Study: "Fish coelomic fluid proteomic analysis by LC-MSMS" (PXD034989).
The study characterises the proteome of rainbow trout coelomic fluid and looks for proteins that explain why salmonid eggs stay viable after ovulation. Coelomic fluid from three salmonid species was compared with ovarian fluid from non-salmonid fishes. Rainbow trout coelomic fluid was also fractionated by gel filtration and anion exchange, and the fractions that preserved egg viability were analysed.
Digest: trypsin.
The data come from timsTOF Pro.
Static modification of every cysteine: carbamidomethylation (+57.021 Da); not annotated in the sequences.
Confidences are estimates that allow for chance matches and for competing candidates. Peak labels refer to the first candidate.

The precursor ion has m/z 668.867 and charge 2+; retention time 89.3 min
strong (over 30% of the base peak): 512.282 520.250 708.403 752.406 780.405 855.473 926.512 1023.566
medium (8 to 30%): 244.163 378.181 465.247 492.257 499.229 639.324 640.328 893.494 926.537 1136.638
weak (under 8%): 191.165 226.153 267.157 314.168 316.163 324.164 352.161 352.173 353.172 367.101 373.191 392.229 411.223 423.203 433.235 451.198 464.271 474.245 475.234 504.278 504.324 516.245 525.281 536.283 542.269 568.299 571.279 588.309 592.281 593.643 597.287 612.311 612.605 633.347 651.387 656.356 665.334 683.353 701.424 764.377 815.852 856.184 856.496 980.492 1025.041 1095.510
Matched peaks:
y2	244.163
y4	504.324
y5	651.387
y6	708.403
y7	855.473
y8	926.512
y9	1023.566
y9 2+	512.282
y10	1136.638
y11 2+	633.347
b3	314.168
b4	411.223
b9	980.492
y2-H2O	226.153
internal PAF	316.163
internal AFGF	423.203
internal GFFI	465.247
internal FGFF	499.229
internal PAFGF	520.250
Call: AELPAFGFFIPK
How sure: high
Lower-ranked matches: none
Molecular formula: C68H97N13O15; Intensity explained: 59%; Bond coverage: 10 of 11; Residues whose order the peaks leave open: P11-K12